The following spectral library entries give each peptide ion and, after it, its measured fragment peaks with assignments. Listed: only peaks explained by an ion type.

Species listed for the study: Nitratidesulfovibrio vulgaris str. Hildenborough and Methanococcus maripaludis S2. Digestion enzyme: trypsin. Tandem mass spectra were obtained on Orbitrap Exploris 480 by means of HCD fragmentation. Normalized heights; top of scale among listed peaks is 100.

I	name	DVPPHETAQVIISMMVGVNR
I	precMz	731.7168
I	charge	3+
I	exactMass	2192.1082
 mass/charge       I(rel)   annotation
     101.072            6        imm Q
     102.056            7        imm E
     104.054           13        imm M
     110.072           11        imm H
     173.130            6   int(IS-CO)
     175.120           10           y1
     187.109           19           a2
     199.182            6   int(II-CO)
     201.124            9      int(IS)
     215.103           10           b2
     227.178            5      int(II)
     289.164            7           y2
     388.231            8           y3
     445.254           59           y4
     488.233           30         b9++
     537.768           36        b10++
     544.323           45           y5
     594.311           15        b11++
     633.305            5  int(PPHETA)
     675.364           54           y6
     685.369           12    b13-H2O++
     694.368            8        b13++
     776.366            5           b7
     806.404           37           y7
     847.407            8           b8
     893.439          100           y8
     975.455           50           b9
     990.009           10        y18++
    1006.524           63           y9
    1074.527           66          b10
    1119.609           16          y10
    1187.605           26          b11
    1369.729            6      b13-H2O
ID confidence: 99%

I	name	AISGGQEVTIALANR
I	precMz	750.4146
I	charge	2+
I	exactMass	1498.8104
 mass/charge       I(rel)   annotation
     101.071            6        imm Q
     157.134           54           a2
     175.120           10           y1
     185.129           26           b2
     186.088            6      int(GQ)
     272.163            6           b3
     289.163            8           y2
     330.141           13    int(SGGQ)
     360.200           22           y3
     473.286           20           y4
     544.322           52           y5
     548.813            7    y10-H2O++
     643.303            9           b7
     657.412           29           y6
     742.370           29           b8
     758.454          100           y7
     857.526           60           y8
     986.565           61           y9
    1114.619           16          y10
    1171.648           18          y11
    1228.669           28          y12
    1315.702           55          y13
ID confidence: 99%

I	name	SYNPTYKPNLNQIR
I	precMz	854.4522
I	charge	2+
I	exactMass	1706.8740
 mass/charge       I(rel)   annotation
     136.076            3        imm Y
     171.114            4   int(PT-CO)
     175.119            8           y1
     181.097            4  int(PT-H2O)
     199.108            6      int(PT)
     212.104            4      int(NP)
     223.109           27           a2
     251.104           24           b2
     278.114            4      int(YN)
     292.167           11      int(YK)
     295.141            6 int(NPT-H2O)
     313.152            3     int(NPT)
     337.152            3           a3
     344.162            7 int(PTY-H2O)
     362.170            6     int(PTY)
     365.147           17           b3
     416.263            2           y3
     476.215            3    int(YNPT)
     490.268           18    int(PTYK)
     491.792            7         y8++
     530.301            6           y4
     545.239            9       b5-H2O
     546.222            4       b5-NH3
     563.248            8           b5
     573.325            5         y9++
     623.851            7        y10++
     663.870            7    y11-NH3++
     672.378          100        y11++
     708.302           12       b6-H2O
     720.392            4    y12-H2O++
     720.890            8    y12-NH3++
     726.314            9           b6
     729.399           44        y12++
     757.436            6           y6
     810.934            3        y13++
     837.461            8       y7-NH3
     845.444           16 precursor-H2O++
     845.936           19 precursor-NH3++
     982.584           55           y8
    1145.648           32           y9
    1246.693           19          y10
    1343.746           49          y11
    1457.789            5          y12
ID confidence: 99%